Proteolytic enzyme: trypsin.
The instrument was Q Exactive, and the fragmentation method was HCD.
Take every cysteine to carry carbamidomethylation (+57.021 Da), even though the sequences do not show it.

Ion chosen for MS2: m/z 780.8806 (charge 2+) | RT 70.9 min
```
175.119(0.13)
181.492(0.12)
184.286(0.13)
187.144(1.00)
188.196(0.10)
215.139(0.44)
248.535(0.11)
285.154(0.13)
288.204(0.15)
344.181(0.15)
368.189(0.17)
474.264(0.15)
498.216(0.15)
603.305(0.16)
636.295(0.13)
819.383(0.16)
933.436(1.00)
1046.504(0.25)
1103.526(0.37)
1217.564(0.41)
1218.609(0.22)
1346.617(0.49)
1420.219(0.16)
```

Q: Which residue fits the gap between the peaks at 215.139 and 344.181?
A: They sit 129.042 apart, and that matches glutamate (E) (residue mass 129.043).

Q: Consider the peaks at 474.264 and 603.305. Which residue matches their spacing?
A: The step is 129.041; glutamate (E) has residue mass 129.043 and matches it.

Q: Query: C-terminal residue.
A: Arginine, written R.

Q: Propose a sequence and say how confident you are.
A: TLENGINSEEGEIR
Probability correct: 0.99
Also possible: none found

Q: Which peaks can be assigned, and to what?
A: y(1)+ (175.12), a(2)+ (187.14), b(2)+ (215.14), NGI internal (285.15), y(2)+ (288.20), b(3)+ (344.18), y(4)+ (474.26), b(5)-NH3+ (498.22), y(5)+ (603.31), y(7)+ (819.38), y(8)+ (933.44), y(9)+ (1046.50), y(10)+ (1103.53), y(11)+ (1217.56), y(12)+ (1346.62)

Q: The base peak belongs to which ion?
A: You are looking at y(8)+ at m/z 933.436, which corresponds to the last 8 residues (NSEEGEIR), charge 1+.

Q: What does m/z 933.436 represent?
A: m/z 933.436 is y(8)+: the last 8 residues (NSEEGEIR), charge 1+.

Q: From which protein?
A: DUF1122 domain-containing protein (aq_1966, O67778), residues 10 to 23.